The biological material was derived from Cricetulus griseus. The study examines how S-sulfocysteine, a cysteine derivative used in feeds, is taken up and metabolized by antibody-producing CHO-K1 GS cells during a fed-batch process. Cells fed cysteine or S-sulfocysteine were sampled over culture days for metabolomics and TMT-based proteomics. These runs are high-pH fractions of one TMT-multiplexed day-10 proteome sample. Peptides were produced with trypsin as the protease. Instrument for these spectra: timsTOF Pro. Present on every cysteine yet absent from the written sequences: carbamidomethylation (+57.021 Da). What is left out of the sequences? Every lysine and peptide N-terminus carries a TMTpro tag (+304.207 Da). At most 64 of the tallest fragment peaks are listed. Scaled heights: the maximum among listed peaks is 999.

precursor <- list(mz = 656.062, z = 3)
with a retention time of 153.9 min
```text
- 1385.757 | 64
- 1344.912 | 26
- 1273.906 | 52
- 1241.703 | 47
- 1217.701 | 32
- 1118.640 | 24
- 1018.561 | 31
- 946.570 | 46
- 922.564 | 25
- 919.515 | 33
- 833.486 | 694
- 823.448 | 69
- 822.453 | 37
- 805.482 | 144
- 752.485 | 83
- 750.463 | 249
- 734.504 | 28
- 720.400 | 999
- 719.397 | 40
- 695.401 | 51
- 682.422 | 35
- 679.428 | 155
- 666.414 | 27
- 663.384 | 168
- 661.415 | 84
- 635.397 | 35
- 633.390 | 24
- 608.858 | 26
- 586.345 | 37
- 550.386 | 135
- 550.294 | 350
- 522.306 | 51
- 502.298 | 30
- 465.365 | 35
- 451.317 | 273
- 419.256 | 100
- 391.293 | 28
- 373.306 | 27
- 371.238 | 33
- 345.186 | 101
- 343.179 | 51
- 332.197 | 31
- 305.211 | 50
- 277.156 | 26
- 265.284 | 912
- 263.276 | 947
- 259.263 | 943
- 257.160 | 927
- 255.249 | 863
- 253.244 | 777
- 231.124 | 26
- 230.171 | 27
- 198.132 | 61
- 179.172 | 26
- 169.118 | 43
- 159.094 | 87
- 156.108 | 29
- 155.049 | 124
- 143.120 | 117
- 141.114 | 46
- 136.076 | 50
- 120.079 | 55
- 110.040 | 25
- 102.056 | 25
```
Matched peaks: 451.317 y1, 550.386 y2, 679.428 y3, 750.463 y4, 419.256 b1, 550.294 b2, 663.384 b3, 720.400 b4, 833.486 b5, 946.570 b6, 661.415 y3-H2O, 522.306 a2, 102.056 Imm-E, 305.211 whole tag
Ranking:
  NMLGLLGNVAEVK, firm, 99%
Chemical formula: C75[13C]14H154N18[15N]4O24S; Cleavages seen: 10 of 12; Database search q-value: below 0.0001; Residues whose order the peaks leave open: G7-V9